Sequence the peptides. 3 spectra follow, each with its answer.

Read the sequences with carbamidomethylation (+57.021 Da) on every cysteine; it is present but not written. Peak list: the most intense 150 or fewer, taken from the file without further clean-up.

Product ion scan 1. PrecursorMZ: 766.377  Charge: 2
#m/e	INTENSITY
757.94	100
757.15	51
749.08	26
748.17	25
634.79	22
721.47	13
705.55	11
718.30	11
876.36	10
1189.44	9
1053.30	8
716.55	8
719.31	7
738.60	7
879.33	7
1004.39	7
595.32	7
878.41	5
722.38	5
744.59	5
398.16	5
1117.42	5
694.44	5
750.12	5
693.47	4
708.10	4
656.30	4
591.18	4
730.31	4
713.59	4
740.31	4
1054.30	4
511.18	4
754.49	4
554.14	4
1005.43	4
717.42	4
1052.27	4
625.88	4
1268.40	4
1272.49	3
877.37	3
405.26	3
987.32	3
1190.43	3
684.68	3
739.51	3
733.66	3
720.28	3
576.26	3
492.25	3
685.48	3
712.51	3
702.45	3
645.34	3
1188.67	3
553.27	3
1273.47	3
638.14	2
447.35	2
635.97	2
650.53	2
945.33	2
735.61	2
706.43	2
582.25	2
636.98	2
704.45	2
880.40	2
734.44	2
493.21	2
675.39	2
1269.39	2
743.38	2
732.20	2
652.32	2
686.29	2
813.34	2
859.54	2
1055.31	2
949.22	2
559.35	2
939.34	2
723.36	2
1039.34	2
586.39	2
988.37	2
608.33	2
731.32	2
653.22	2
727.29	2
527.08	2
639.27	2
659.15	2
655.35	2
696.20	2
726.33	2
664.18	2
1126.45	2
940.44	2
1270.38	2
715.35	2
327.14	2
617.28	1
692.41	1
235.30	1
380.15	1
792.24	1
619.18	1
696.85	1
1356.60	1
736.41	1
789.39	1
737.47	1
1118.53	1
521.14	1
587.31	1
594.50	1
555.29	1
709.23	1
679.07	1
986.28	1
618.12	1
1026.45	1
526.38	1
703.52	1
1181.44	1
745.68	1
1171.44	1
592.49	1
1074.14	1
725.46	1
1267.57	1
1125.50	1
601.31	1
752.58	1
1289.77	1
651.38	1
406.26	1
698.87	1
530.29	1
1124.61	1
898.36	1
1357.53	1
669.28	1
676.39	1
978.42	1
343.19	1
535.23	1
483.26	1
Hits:
1. QNTAIQSNVEYHK (prob. 0.99)
Explained intensity: 19%
Matched peaks: 398.16 -> b4-NH3, 447.35 -> y3, 511.18 -> b5-NH3, 576.26 -> y4, 638.14 -> b6-H2O, 656.30 -> b6, 757.15 -> p-H2O^2+, 876.36 -> y7, 877.37 -> y7 M+1, 987.32 -> y8-NH3, 988.37 -> y8-NH3 M+1, 1004.39 -> y8, 1005.43 -> y8 M+1, 1117.42 -> y9, 1118.53 -> y9 M+1, 1188.67 -> y10, 1272.49 -> y11-NH3, 1273.47 -> y11-NH3 M+1

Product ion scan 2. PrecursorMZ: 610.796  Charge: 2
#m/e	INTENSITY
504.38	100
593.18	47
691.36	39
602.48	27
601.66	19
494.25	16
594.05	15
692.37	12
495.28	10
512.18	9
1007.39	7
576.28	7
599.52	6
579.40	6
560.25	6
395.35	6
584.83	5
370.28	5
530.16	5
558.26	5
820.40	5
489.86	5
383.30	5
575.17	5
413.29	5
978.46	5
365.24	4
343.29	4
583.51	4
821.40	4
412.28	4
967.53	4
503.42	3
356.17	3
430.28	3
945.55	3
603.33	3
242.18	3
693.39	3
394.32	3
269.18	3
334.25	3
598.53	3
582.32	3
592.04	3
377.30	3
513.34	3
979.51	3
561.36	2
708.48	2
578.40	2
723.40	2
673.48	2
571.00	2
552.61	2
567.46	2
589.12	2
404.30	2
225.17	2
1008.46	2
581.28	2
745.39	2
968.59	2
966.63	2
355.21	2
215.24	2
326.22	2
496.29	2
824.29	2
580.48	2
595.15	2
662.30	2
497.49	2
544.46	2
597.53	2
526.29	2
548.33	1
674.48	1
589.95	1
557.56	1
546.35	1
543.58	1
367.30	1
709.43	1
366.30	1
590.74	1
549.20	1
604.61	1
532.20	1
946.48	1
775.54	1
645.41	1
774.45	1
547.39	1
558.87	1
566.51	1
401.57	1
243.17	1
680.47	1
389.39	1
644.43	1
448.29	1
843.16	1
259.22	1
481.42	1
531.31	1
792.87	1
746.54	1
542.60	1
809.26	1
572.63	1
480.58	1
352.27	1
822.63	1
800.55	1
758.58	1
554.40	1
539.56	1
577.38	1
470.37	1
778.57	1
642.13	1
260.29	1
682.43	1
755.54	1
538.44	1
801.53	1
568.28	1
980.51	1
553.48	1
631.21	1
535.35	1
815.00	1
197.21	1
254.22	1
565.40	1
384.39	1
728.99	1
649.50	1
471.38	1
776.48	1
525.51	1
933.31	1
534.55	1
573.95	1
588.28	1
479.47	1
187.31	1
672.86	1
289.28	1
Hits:
1. ELGTEPVTCSK (prob. 0.99)
Explained intensity: 21%
Matched peaks: 225.17 -> b2-H2O, 394.32 -> y3, 495.28 -> y4, 496.29 -> y4 M+1, 512.18 -> b5-H2O, 513.34 -> b5-H2O M+1, 530.16 -> b5, 531.31 -> b5 M+1, 576.28 -> y5-H2O, 577.38 -> y5-H2O M+1, 601.66 -> p-H2O^2+, 691.36 -> y6, 692.37 -> y6 M+1, 820.40 -> y7, 978.46 -> y9, 979.51 -> y9 M+1

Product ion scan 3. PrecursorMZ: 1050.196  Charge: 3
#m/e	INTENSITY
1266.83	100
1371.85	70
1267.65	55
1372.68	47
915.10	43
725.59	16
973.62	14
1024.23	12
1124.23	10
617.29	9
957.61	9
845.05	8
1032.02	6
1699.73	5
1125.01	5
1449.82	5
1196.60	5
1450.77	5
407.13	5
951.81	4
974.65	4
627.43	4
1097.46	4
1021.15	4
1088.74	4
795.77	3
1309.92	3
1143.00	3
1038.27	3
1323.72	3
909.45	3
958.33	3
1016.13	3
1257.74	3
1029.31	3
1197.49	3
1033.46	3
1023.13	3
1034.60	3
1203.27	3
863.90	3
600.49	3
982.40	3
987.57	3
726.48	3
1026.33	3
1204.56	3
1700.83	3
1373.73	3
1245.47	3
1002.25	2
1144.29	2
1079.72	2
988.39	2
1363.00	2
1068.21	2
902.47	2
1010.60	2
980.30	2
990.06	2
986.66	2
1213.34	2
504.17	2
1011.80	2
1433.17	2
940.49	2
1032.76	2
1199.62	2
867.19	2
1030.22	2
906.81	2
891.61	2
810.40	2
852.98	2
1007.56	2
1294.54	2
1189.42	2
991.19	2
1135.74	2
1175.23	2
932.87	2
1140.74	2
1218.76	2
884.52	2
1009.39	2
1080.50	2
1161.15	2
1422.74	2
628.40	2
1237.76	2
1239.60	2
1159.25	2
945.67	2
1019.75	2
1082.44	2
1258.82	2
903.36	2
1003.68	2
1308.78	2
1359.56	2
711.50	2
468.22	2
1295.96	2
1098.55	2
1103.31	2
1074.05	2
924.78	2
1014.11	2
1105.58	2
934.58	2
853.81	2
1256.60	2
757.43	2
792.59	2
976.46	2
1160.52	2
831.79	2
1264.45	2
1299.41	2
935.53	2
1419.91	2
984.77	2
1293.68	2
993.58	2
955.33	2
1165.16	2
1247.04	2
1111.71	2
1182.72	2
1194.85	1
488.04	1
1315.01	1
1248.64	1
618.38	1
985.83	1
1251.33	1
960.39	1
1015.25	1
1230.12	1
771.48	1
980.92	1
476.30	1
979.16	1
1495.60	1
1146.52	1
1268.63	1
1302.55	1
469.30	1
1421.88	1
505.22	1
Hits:
1. DYQPLPGMAETPSVNVPGVVSTVVQDSPHK (prob. 0.90)
Explained intensity: 49%
Matched peaks: 407.13 -> b3, 504.17 -> b4, 617.29 -> b5, 618.38 -> b5 M+1, 725.59 -> y14^2+, 810.40 -> y7, 845.05 -> y25^3+, 902.47 -> b8, 909.45 -> y8, 915.10 -> y27^3+, 957.61 -> y28^3+, 973.62 -> y19^2+ or b9, 1010.60 -> y9, 1024.23 -> y20^2+, 1088.74 -> y21^2+, 1097.46 -> y10, 1098.55 -> y10 M+1, 1124.23 -> y22^2+, 1196.60 -> y11, 1197.49 -> y11 M+1, 1266.83 -> y25^2+, 1371.85 -> y27^2+, 1433.17 -> b28^2+, 1449.82 -> y14, 1450.77 -> y14 M+1, 1699.73 -> b16, 1700.83 -> b16 M+1

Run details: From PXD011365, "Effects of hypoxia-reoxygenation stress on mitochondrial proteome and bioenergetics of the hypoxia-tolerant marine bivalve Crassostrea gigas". Material from Magallana gigas was analysed. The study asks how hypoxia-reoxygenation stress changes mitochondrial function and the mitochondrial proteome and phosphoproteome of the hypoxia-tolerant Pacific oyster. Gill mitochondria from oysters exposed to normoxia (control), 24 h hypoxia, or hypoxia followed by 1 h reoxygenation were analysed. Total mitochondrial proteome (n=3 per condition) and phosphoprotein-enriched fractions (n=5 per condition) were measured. Recorded for this sample: material: gill mitochondria; extract: phosphoprotein-enriched mitochondrial proteins. The peptides come from proteins digested with trypsin. Fragment masses are of low resolution, good to about 0.5 m/z.